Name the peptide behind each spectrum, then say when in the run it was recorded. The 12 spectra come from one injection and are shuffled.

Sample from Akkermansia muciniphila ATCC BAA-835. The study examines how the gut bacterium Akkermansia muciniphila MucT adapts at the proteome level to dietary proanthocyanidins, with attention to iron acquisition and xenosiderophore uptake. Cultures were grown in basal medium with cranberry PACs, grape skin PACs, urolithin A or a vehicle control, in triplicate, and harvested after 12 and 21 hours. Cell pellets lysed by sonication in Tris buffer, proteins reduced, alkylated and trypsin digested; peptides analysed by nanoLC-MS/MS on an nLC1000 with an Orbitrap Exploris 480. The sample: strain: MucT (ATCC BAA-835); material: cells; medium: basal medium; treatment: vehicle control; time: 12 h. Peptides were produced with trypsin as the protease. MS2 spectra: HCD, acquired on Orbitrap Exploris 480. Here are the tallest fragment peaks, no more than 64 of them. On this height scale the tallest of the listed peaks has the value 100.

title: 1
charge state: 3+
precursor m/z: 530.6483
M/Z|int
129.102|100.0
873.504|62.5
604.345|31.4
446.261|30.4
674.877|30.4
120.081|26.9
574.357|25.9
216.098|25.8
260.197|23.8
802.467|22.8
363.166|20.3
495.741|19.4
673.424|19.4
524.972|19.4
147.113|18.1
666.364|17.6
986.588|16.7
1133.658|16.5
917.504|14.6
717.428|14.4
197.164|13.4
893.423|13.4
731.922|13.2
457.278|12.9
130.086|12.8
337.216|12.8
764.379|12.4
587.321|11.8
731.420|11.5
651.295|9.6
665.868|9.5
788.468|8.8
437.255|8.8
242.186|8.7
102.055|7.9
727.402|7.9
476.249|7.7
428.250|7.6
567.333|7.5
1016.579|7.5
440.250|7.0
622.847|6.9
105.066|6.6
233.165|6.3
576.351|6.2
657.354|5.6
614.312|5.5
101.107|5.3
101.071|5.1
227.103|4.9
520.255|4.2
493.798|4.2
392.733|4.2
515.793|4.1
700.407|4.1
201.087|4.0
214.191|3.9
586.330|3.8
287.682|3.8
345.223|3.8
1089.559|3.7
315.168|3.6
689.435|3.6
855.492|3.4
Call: KISQFIAEVKGELK
Confidence in the match: 99%
Ion assignments: y1 147.113, y2 260.197, y4 446.261, y5 574.357, y5^2+ 287.682, y6 673.424, y6^2+ 337.216, y7 802.467, y8 873.504, y8^2+ 437.255, y9 986.588, y9^2+ 493.798, y10 1133.658, y10^2+ 567.333, y12^2+ 674.877, y13^2+ 731.420, b2 242.186, b4 457.278, b5 604.345, b6 717.428, b7 788.468, b8 917.504, b9 1016.579, b12^2+ 665.868, y1-H2O 129.102, y1-NH3 130.086, y4-H2O 428.250, y7-H2O^2+ 392.733, y8-H2O 855.492, y11-NH3^2+ 622.847, y12-NH3^2+ 666.364, b4-NH3 440.250, b5-H2O 586.330, b5-NH3 587.321, b6-NH3 700.407, b12-NH3^2+ 657.354, a1 101.107, a2 214.191, a5 576.351, a6 689.435, parent-NH3^3+ 524.972, int. AE 201.087, int. SQ 216.098, int. KGE 315.168, int. SQF 363.166, int. ISQF 476.249, imm. Q 101.071, imm. E 102.055, imm. F 120.081, y13^2+ isotope 731.922
Elution time: 29.9 minutes

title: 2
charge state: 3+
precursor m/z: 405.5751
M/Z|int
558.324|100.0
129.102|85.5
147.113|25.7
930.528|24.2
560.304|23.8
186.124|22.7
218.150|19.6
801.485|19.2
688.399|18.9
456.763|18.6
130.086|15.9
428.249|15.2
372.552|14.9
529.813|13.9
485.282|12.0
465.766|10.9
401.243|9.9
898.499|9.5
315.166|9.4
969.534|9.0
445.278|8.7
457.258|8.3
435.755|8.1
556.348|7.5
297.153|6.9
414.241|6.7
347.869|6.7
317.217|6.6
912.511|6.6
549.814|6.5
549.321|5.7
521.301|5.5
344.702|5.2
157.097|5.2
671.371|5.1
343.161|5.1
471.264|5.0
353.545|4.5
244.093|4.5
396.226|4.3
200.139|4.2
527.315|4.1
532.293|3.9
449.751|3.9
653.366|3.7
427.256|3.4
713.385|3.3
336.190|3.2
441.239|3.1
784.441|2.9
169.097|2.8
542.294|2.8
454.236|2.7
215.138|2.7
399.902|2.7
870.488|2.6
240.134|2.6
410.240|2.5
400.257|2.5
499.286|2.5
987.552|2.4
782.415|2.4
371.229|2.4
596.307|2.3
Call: VGKELKDQVAK
Confidence in the match: 99%
Ion assignments: y1 147.113, y2 218.150, y3 317.217, y4 445.278, y5 560.304, y6 688.399, y6^2+ 344.702, y7 801.485, y7^2+ 401.243, y8 930.528, y8^2+ 465.766, y9^2+ 529.813, y9^3+ 353.545, y10^2+ 558.324, y10^3+ 372.552, b2 157.097, b5 527.315, b8 898.499, b8^2+ 449.751, b9^2+ 499.286, y1-NH3 130.086, y2-H2O 200.139, y4-NH3 428.249, y5-H2O 542.294, y6-NH3 671.371, y6-NH3^2+ 336.190, y8-H2O 912.511, y8-H2O^2+ 456.763, y8-NH3^2+ 457.258, y9-NH3^2+ 521.301, y10-H2O^2+ 549.321, y10-NH3^2+ 549.814, b4-H2O 396.226, b8-NH3^2+ 441.239, a2 129.102, parent-NH3^3+ 399.902, int. GK 186.124, int. DQ 244.093, int. GKE-H2O 297.153, int. GKE 315.166, int. DQV 343.161, int. KEL 371.229
Elution time: 7.9 minutes

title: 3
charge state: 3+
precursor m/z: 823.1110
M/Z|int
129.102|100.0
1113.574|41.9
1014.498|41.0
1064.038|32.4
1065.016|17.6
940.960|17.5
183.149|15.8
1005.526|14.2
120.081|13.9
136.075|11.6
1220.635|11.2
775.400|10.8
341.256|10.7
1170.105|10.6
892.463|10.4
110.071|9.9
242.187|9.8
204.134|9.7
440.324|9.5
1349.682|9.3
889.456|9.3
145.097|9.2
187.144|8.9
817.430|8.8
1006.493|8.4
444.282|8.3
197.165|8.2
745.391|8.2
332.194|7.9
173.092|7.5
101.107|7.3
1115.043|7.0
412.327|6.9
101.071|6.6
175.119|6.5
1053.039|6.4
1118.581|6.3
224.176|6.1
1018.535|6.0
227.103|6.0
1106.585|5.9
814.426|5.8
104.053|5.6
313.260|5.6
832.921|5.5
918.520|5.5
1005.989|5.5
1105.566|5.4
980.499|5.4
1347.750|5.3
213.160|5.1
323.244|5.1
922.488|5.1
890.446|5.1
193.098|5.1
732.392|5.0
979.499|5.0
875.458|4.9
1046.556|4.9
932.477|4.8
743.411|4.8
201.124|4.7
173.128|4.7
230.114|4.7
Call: KIVVFCLDSLENTLFREQGAGK
Confidence in the match: 90%
Ion assignments: y2 204.134, y4 332.194, y7 745.391, y8 892.463, y10 1106.585, y11 1220.635, y12 1349.682, y14^2+ 775.400, y15^2+ 832.921, y16^2+ 889.456, y17^2+ 940.960, y18^2+ 1014.498, y19^2+ 1064.038, y20^2+ 1113.574, y21^2+ 1170.105, b2 242.187, b3 341.256, b4 440.324, b8 918.520, y1-H2O 129.102, y18-NH3^2+ 1005.989, b2-H2O 224.176, b3-H2O 323.244, a1 101.107, a3 313.260, a4 412.327, parent-NH3^3+ 817.430, int. SL-CO 173.128, int. SL 201.124, int. IV 213.160, imm. Q 101.071, imm. F 120.081, y18-NH3^2+ isotope 1006.493
Elution time: 45.0 minutes

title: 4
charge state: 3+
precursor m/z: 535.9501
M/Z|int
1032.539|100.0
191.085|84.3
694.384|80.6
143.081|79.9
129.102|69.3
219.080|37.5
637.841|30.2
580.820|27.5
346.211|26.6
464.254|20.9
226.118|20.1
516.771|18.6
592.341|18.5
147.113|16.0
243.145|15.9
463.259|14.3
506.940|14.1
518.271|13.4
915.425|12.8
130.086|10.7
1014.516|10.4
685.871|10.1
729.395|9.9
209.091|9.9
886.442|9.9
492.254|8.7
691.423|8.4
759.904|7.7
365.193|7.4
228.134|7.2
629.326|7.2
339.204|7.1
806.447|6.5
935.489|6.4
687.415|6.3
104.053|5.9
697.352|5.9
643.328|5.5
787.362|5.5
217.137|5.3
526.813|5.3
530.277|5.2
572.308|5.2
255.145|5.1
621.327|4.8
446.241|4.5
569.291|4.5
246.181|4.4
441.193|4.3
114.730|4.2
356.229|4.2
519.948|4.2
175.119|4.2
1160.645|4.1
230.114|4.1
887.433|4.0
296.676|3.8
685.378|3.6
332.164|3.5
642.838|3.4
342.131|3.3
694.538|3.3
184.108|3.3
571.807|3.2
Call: SMLNKPEDVKSMVK
Confidence in the match: 99%
Ion assignments: y1 147.113, y2 246.181, y4 464.254, y5^2+ 296.676, y6 691.423, y6^2+ 346.211, y7 806.447, y8 935.489, y9 1032.539, y9^2+ 516.771, y10 1160.645, y10^2+ 580.820, y11^2+ 637.841, y12^2+ 694.384, y12^3+ 463.259, y13^2+ 759.904, y13^3+ 506.940, b2 219.080, b3 332.164, b8 915.425, y1-H2O 129.102, y1-NH3 130.086, y4-H2O 446.241, y10-NH3^2+ 572.308, y11-NH3^2+ 629.326, y12-H2O^2+ 685.378, y12-NH3^2+ 685.871, a2 191.085, a8 887.433, parent-NH3^3+ 530.277, int. LN 228.134, int. NK 243.145, int. PED 342.131, int. LNK 356.229, int. PEDVK 569.291, imm. M 104.053
Elution time: 18.0 minutes

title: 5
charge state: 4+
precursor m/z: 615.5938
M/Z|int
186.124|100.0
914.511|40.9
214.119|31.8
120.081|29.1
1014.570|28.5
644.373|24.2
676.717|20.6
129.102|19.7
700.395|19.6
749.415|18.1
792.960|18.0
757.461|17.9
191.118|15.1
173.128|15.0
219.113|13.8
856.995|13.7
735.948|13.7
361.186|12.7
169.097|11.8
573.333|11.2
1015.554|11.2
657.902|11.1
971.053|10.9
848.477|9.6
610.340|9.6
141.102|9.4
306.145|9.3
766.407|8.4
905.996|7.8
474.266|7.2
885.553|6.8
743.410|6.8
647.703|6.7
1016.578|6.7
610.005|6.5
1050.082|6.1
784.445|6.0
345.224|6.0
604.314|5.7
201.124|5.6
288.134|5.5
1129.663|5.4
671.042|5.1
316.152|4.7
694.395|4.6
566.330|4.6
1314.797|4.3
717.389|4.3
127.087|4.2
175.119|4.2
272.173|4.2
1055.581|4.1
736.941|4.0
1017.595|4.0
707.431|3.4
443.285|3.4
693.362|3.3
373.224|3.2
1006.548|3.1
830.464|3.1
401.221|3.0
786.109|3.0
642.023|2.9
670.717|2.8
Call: NVFASIDQNGVGKLMKIAVELGR
Confidence in the match: 99%
Ion assignments: y1 175.119, y3 345.224, y4 474.266, y5 573.333, y6 644.373, y7 757.461, y8 885.553, y8^2+ 443.285, y9 1016.578, y10 1129.663, y12 1314.797, y12^2+ 657.902, y13^2+ 707.431, y14^2+ 735.948, y15^2+ 792.960, y16^2+ 856.995, y17^2+ 914.511, y17^3+ 610.005, y18^2+ 971.053, y18^3+ 647.703, y19^2+ 1014.570, y19^3+ 676.717, y20^2+ 1050.082, y20^3+ 700.395, y21^3+ 749.415, b2 214.119, b3 361.186, b21^3+ 743.410, y15-NH3^2+ 784.445, y16-NH3^2+ 848.477, y17-NH3^2+ 905.996, a2 186.124, int. SI-CO 173.128, int. FA-CO 191.118, int. SI 201.124, int. FA 219.113, int. FAS-H2O 288.134, int. FAS 306.145, int. SID 316.152, int. KLM 373.224, imm. F 120.081, y17^3+ isotope 610.340
Elution time: 48.4 minutes

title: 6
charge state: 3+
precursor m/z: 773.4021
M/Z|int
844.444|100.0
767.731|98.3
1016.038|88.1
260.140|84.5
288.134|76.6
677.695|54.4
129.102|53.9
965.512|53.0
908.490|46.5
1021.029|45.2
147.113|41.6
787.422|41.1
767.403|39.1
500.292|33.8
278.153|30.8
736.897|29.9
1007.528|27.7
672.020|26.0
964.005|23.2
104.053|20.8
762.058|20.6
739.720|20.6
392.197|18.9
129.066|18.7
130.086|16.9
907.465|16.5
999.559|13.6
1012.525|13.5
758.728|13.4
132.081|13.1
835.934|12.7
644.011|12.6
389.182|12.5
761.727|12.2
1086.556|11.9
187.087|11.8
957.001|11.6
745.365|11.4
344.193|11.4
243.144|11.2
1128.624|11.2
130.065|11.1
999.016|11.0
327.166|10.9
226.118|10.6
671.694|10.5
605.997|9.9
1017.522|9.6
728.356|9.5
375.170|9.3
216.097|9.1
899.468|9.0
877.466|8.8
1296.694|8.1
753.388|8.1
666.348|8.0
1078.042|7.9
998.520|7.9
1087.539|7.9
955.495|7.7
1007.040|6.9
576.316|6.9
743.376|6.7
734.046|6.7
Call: TWTNKNTGSTVEARPVALNMK
Confidence in the match: 99%
Ion assignments: y1 147.113, y2 278.153, y3 392.197, y5 576.316, y9^2+ 500.292, y10 1128.624, y14^2+ 736.897, y15^2+ 787.422, y16^2+ 844.444, y17^2+ 908.490, y18^2+ 965.512, y18^3+ 644.011, y19^2+ 1016.038, y19^3+ 677.695, y20^3+ 739.720, b2 288.134, b3 389.182, b6 745.365, b17^2+ 907.465, b18^2+ 964.005, b19^2+ 1021.029, b20^2+ 1086.556, y1-H2O 129.102, y1-NH3 130.086, y3-NH3 375.170, y16-NH3^2+ 835.934, y18-NH3^2+ 957.001, y19-H2O^2+ 1007.040, y19-NH3^2+ 1007.528, b18-NH3^2+ 955.495, b20-NH3^2+ 1078.042, a2 260.140, parent-H2O^3+ 767.403, parent-NH3^3+ 767.731, int. TN 216.097, int. NK 243.144, int. TNK 344.193, imm. M 104.053
Elution time: 19.9 minutes

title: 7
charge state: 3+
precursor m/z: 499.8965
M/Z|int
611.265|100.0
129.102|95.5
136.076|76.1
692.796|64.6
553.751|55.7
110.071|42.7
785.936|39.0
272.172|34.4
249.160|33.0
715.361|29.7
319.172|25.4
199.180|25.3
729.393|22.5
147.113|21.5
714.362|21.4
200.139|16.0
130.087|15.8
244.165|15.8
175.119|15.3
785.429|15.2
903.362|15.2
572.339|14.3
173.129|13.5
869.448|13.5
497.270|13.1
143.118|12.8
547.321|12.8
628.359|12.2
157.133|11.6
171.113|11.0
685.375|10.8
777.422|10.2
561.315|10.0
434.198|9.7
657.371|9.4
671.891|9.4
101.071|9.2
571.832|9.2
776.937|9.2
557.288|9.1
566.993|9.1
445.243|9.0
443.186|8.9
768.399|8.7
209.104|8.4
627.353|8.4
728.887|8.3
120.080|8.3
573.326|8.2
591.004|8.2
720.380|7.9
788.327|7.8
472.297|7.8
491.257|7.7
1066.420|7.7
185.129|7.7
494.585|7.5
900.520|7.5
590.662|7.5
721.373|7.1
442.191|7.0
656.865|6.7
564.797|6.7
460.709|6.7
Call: LYDWNRTDDSGR
Confidence in the match: 99%
Ion assignments: y1 175.119, y3 319.172, y4 434.198, y8^2+ 460.709, y9^2+ 553.751, y10^2+ 611.265, y11^2+ 692.796, a2 249.160, imm. Y 136.076
Elution time: 19.3 minutes

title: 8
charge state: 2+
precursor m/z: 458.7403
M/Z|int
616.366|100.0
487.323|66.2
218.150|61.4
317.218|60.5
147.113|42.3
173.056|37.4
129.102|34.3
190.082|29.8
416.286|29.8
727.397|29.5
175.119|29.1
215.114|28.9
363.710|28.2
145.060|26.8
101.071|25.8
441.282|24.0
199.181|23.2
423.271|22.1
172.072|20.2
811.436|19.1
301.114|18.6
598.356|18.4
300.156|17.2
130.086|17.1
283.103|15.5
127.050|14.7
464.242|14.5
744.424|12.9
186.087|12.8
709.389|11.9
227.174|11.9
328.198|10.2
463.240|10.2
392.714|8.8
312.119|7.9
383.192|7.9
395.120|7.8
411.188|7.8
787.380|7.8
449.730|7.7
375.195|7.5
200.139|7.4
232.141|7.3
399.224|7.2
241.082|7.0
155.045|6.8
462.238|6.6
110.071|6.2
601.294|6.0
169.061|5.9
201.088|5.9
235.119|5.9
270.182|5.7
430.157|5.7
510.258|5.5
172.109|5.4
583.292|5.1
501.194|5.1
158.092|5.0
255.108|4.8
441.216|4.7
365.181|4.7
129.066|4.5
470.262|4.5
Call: DGQEAVVAK
Confidence in the match: 99%
Ion assignments: y1 147.113, y2 218.150, y3 317.218, y4 416.286, y5 487.323, y6 616.366, y7 744.424, b2 173.056, b3 301.114, b4 430.157, b5 501.194, y1-H2O 129.102, y1-NH3 130.086, y2-H2O 200.139, y6-H2O 598.356, y7-NH3 727.397, y7-H2O^2+ 363.710, y8-NH3^2+ 392.714, b2-H2O 155.045, b3-H2O 283.103, a2 145.060, parent-H2O^2+ 449.730, int. GQ-CO 158.092, int. GQ 186.087, int. EA 201.088, int. AVV 270.182, int. EAV 300.156, int. EAVV 399.224, imm. Q 101.071
Elution time: 8.6 minutes

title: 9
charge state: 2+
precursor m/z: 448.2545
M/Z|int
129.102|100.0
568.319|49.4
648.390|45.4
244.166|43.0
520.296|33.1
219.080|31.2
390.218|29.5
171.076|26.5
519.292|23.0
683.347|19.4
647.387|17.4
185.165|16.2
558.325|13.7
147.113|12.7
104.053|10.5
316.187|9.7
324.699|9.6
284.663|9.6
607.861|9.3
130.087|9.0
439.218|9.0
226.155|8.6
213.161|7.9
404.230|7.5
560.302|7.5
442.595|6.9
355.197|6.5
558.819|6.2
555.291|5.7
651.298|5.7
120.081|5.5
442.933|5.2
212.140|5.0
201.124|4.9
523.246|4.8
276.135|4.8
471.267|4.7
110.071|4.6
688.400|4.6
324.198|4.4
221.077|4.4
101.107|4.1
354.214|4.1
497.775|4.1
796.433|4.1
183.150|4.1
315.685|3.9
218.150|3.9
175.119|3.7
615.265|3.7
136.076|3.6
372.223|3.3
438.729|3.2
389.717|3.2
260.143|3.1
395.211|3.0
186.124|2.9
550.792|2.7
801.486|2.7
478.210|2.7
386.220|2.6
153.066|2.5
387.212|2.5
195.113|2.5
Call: VLDPAQPR
Confidence in the match: 99%
Ion assignments: y1 175.119, y4 471.267, y5 568.319, y5^2+ 284.663, y6 683.347, y7 796.433, b2 213.161, y7-H2O^2+ 389.717, a2 185.165
Elution time: 12.0 minutes

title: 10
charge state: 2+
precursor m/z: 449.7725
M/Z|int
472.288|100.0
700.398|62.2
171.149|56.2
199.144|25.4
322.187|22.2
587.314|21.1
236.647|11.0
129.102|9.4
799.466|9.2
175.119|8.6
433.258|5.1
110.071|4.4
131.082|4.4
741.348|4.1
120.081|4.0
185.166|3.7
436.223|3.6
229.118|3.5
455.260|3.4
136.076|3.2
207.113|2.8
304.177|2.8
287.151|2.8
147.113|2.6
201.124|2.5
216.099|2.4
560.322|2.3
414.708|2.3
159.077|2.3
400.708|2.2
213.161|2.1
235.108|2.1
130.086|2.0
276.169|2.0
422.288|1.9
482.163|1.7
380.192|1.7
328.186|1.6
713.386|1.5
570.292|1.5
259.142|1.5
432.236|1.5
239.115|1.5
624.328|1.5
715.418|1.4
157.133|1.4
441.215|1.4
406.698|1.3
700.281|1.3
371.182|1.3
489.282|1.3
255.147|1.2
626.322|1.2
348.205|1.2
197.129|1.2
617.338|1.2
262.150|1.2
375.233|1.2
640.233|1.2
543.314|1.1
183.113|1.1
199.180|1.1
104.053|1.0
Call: VVIDPVTR
Confidence in the match: 99%
Ion assignments: y1 175.119, y2 276.169, y3 375.233, y4 472.288, y4^2+ 236.647, y5 587.314, y6 700.398, y7 799.466, b2 199.144, y2-NH3 259.142, y4-NH3 455.260, y5-NH3 570.292, a2 171.149, int. VT-H2O 183.113, int. VI-CO 185.166, int. PV 197.129, int. VT 201.124, int. VI 213.161, int. ID 229.118, int. VID 328.186
Elution time: 18.0 minutes

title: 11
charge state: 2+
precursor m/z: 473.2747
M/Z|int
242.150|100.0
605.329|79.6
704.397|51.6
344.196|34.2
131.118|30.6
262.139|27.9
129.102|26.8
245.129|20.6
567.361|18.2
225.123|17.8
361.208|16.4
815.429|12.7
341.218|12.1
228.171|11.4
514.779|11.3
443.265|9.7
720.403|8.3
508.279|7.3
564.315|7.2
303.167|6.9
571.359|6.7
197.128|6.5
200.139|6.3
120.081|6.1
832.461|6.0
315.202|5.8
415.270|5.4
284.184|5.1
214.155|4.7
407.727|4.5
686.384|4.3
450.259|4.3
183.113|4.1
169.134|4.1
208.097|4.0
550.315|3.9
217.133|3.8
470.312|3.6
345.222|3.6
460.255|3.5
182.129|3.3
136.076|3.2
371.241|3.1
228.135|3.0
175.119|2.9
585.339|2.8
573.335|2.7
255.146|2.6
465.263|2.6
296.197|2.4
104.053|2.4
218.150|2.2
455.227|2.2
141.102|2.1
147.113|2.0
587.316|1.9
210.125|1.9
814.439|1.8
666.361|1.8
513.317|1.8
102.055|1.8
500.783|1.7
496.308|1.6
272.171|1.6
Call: LQVPFVKD
Confidence in the match: 99%
Ion assignments: y2 262.139, y3 361.208, y4 508.279, y5 605.329, y5^2+ 303.167, y6 704.397, y7 832.461, b2 242.150, b3 341.218, b5 585.339, y5-H2O 587.316, y6-H2O 686.384, y7-H2O 814.439, y7-NH3 815.429, y7-H2O^2+ 407.727, b2-NH3 225.123, a2 214.155, int. VP-CO 169.134, int. VP 197.128, int. PF-CO 217.133, int. VK 228.171, int. PF 245.129, int. VPF 344.196, int. VPFV 443.265, imm. F 120.081
Further peaks fit a co-eluting peptide: QVFLDGLR (2+, m/z 474.27): y1 175.119, b2 228.135, y3 345.222, y4 460.255, y5 573.335, y6 720.403
Elution time: 29.1 minutes

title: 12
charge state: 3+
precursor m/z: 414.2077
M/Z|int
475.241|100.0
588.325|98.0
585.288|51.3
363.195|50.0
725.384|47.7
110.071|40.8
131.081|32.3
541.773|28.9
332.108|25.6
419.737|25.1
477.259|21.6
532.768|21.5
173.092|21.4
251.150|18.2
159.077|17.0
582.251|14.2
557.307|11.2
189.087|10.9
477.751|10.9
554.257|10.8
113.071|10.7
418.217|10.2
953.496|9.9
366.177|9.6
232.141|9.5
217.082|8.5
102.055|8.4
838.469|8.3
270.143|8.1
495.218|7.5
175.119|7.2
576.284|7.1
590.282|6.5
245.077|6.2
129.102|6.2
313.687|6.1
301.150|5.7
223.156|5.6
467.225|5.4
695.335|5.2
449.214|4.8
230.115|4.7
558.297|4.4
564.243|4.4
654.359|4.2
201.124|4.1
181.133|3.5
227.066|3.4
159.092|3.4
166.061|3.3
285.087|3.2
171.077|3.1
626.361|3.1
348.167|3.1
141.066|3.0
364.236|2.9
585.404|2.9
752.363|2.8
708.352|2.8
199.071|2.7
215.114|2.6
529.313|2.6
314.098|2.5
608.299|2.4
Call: ASEDLHLGWGR
Confidence in the match: 99%
Ion assignments: y1 175.119, y2 232.141, y3 418.217, y4 475.241, y5 588.325, y6 725.384, y6^2+ 363.195, y7 838.469, y7^2+ 419.737, y8 953.496, y9^2+ 541.773, y10^2+ 585.288, b2 159.077, y2-NH3 215.114, y6-NH3 708.352, y9-H2O^2+ 532.768, y10-H2O^2+ 576.284, b2-H2O 141.066, a2 131.081, int. SE-CO 189.087, int. SE-H2O 199.071, int. SE 217.082, int. LH-CO 223.156, int. ED-H2O 227.066, int. ED 245.077, int. LH 251.150, int. SED-H2O 314.098, int. SED 332.108, int. LHL 364.236, int. DLH 366.177, int. EDLH 495.218, imm. E 102.055, imm. H 110.071, imm. W 159.092
Elution time: 24.8 minutes